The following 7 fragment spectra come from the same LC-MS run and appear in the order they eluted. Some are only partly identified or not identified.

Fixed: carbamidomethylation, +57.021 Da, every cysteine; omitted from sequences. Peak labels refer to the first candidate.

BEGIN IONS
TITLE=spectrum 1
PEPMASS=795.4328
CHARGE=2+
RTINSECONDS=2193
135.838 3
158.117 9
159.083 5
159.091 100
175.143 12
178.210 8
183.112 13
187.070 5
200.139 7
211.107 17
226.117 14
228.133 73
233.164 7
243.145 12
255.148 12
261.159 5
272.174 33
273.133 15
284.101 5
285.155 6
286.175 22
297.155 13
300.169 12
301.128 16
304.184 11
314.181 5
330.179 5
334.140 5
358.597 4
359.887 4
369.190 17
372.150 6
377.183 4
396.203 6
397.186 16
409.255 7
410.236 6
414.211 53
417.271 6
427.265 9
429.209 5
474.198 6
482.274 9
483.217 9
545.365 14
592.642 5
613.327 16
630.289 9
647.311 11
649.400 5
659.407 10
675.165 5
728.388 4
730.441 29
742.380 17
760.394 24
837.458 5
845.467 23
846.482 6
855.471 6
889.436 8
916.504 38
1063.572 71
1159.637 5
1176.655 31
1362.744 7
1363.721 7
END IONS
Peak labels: no assignments
Top hit: unidentified
Observed mass: 1588.851 Da

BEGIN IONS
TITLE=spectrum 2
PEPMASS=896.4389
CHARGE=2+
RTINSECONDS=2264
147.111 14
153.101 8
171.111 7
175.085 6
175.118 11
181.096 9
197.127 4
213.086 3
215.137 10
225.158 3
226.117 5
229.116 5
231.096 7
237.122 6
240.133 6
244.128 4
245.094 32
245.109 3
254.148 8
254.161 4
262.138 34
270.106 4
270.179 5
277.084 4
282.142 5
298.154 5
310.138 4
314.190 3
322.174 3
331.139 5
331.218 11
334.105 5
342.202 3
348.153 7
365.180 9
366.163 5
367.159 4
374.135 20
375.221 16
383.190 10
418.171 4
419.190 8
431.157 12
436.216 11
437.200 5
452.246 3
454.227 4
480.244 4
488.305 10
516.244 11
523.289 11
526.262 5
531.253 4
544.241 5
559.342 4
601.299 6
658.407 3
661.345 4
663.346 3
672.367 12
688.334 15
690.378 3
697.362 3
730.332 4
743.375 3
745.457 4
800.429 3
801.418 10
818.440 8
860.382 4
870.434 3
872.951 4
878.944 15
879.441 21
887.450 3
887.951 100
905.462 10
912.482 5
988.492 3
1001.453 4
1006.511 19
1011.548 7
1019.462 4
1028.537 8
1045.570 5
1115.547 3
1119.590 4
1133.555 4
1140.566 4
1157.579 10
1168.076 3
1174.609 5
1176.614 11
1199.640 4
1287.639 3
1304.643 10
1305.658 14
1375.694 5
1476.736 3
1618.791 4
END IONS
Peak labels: {"147.111": "y1 +K", "262.138": "y2 +D", "375.221": "y3 +L", "488.305": "y4 +L", "690.378": "y5 +W[Oxidation]", "818.440": "y6 +Q", "905.462": "y7 +S", "1006.511": "y8 +T", "1119.590": "y9 +I", "1176.614": "y10 +G", "1305.658": "y11 +E", "244.128": "y2-H2O", "245.109": "y2-NH3", "672.367": "y5-H2O", "800.429": "y6-H2O", "988.492": "y8-H2O", "1287.639": "y11-H2O", "322.174": "b3-H2O", "215.137": "a2", "334.105": "int M[Oxidation]EG", "342.202": "int LLD", "374.135": "int PM[Oxidation]E", "418.171": "int SQW[Oxidation]", "431.157": "int PM[Oxidation]EG", "531.253": "int SQW[Oxidation]L", "544.241": "int PM[Oxidation]EGI"}
Top hit: ELPM[Oxidation]EGITSQW[Oxidation]LLDK
P(correct): 90%
Other contenders: none close
Mass error: -7.1 ppm
Bond coverage: 11 of 14
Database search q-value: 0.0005
Observed mass: 1790.863 Da

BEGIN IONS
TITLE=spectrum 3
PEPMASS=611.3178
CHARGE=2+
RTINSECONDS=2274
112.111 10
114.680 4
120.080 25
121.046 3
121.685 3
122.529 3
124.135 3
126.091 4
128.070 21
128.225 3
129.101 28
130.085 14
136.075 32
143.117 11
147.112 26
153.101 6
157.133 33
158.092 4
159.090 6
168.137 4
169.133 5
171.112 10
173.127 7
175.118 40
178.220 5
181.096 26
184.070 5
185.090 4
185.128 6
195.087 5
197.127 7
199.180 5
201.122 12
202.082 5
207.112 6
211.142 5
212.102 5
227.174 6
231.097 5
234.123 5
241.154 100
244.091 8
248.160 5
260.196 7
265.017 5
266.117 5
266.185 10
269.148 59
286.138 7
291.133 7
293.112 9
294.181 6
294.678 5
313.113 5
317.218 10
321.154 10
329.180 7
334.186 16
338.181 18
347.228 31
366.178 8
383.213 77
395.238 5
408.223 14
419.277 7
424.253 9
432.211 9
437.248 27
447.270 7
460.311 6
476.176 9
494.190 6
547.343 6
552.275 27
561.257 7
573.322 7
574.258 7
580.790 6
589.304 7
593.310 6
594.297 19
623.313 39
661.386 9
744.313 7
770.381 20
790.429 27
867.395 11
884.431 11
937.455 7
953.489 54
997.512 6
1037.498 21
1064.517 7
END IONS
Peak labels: {"147.112": "y1 +K", "260.196": "y2 +L", "347.228": "y3 +S", "460.311": "y4 +L", "547.343": "y5 +S", "661.386": "y6 +N", "790.429": "y7 +E", "953.489": "y8 +Y", "269.148": "b2 +[Delta:H(2)C(2)]-LE", "432.211": "b3 +Y", "561.257": "b4 +E", "129.101": "y1-H2O", "130.085": "y1-NH3", "1064.517": "y9-H2O", "744.313": "b6-H2O", "112.111": "a1", "241.154": "a2", "494.190": "int YENS", "136.075": "imm. Y"}
Top hit: [Delta:H(2)C(2)]-LEYENSLSLK
P(correct): 85%
Other contenders: something unlisted (15%)
Mass error: -6.4 ppm
Bond coverage: 8 of 9
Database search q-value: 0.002
Observed mass: 1220.621 Da

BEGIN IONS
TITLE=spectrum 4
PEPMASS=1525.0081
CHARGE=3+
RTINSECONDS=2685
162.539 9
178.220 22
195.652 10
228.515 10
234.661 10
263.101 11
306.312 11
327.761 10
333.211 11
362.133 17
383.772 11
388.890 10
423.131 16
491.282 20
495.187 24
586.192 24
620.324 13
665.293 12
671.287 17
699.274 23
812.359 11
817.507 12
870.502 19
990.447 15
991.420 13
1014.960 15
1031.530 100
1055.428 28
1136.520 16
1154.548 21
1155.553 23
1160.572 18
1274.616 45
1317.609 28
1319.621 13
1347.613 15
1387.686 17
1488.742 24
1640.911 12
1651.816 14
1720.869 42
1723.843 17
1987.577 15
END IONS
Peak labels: {"333.211": "y3 +SVK", "491.282": "y5 +SA", "620.324": "y6 +E", "1031.530": "y10", "1160.572": "y11 +E", "1274.616": "y12 +N", "1387.686": "y13 +L", "1488.742": "y14 +T", "1651.816": "y15 +Y", "263.101": "b2 +DF", "423.131": "b3 +C", "586.192": "b4 +Y", "699.274": "b5 +L", "812.359": "b6 +L", "1154.548": "b9 +DKV", "1317.609": "b10 +Y", "1155.553": "b9 13C"}
Top hit: DFCYLLDKVYYTSDNENSEYACVAYTLNEPSNLESASVK selected as M+1
P(correct): 85%
Other contenders: something unlisted (15%)
Bond coverage: 16 of 38
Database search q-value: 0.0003
Observed mass: 4572.002 Da (M+1 peak)

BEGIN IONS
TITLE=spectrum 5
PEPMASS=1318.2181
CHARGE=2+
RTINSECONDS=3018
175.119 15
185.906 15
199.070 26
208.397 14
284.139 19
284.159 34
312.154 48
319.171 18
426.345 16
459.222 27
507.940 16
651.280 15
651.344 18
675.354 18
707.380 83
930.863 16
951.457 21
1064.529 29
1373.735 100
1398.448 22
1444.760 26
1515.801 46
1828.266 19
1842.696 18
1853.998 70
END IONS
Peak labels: {"175.119": "y1 +R", "319.171": "y3 +GS", "707.380": "y7", "951.457": "y9 +ED", "1064.529": "y10 +I", "1373.735": "y13 +PVI", "1444.760": "y14 +A", "1515.801": "y15 +A", "1853.998": "y18 +PLQ"}
Top hit: GVGIGGVLEPLQAAPVIIEDGAFIGSR
P(correct): 90%
Other contenders: none close
Mass error: -6.2 ppm
Bond coverage: 9 of 26
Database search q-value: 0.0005
Observed mass: 2634.422 Da

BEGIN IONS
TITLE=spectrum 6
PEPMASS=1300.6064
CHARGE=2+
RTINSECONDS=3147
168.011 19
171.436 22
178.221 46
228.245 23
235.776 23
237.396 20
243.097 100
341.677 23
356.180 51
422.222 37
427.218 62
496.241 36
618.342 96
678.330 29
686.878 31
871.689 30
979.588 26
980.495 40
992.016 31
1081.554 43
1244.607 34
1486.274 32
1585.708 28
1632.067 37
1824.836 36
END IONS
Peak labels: {"422.222": "y4", "618.342": "y6 +PV", "980.495": "y9 +FTN", "1081.554": "y10 +T", "1244.607": "y11 +Y", "243.097": "b2 +[Delta:H(2)C(2)]-TD", "356.180": "b3 +I", "427.218": "b4 +A"}
Top hit: [Delta:H(2)C(2)]-TDIACANGDWILYTFTNPVTSSK
P(correct): 40%
Other contenders: something unlisted (60%)
Observed mass: 2599.198 Da

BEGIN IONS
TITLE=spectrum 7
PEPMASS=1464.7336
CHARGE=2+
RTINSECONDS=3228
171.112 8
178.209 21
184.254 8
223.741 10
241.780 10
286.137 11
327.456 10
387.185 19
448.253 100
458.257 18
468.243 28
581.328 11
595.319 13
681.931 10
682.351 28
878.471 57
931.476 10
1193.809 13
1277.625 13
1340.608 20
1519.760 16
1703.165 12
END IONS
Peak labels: {"448.253": "y4", "595.319": "y5 +F", "682.351": "y6 +S", "878.471": "y8 +PV", "1340.608": "y12", "171.112": "b2 +GI", "286.137": "b3 +D", "387.185": "b4 +T", "931.476": "b10", "468.243": "b5-H2O", "581.328": "b6-H2O"}
Top hit: GIDTVIFAGGLSTLLEGEEM[Oxidation]PVSFPGFK selected as M+1
P(correct): 90%
Other contenders: none close
Bond coverage: 9 of 27
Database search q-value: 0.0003
Observed mass: 2927.453 Da (M+1 peak)

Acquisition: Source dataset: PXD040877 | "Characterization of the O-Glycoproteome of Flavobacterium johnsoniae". The origin of the sample is Flavobacterium johnsoniae UW101. Recorded for this sample: strain: UW101; material: soluble fraction; extract: SDS-PAGE gel bands, trypsin digest. Digested with trypsin. Instrument for these spectra: Orbitrap Fusion Lumos.